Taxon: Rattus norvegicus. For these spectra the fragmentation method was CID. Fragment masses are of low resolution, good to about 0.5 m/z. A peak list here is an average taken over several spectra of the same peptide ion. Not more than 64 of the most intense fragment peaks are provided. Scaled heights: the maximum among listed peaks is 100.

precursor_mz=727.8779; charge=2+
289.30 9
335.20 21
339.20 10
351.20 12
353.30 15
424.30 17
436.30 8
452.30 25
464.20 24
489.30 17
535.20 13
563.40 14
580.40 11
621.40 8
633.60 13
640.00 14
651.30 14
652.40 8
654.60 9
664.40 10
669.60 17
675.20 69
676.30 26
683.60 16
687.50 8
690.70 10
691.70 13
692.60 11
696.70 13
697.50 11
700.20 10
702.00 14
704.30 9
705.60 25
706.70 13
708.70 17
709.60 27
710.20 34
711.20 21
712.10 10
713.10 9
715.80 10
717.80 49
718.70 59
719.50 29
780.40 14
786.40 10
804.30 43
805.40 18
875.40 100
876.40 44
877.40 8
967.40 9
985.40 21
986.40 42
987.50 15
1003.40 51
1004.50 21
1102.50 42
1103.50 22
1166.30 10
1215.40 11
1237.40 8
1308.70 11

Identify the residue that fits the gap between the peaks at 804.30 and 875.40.
Subtraction gives 71.10, which matches the residue mass of alanine (A) (71.04).

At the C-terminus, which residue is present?
Lysine, i.e. K.

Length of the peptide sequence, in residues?
Its length is 14 residues.

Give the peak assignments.
875.40,y9
675.20,y7
718.70,prec-H2O 2+
1003.40,y10
876.40,y9 isotope
804.30,y8
1102.50,y11
986.40,y10-NH3
676.30,y7 isotope
452.30,b4
1103.50,y11 isotope
985.40,y10-H2O
1004.50,y10 isotope
335.20,b3-H2O
805.40,y8 isotope
424.30,a4
489.30,y5
987.50,y10-NH3 isotope
353.30,b3
651.30,b6
780.40,b7
580.40,b5
1308.70,b13
289.30,y3

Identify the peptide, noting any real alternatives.
Q[-17.0265]KIVQAEGEAEAAK (secure)

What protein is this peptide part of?
Prohibitin-2 (Phb2, Q5XIH7), residues 223 to 236.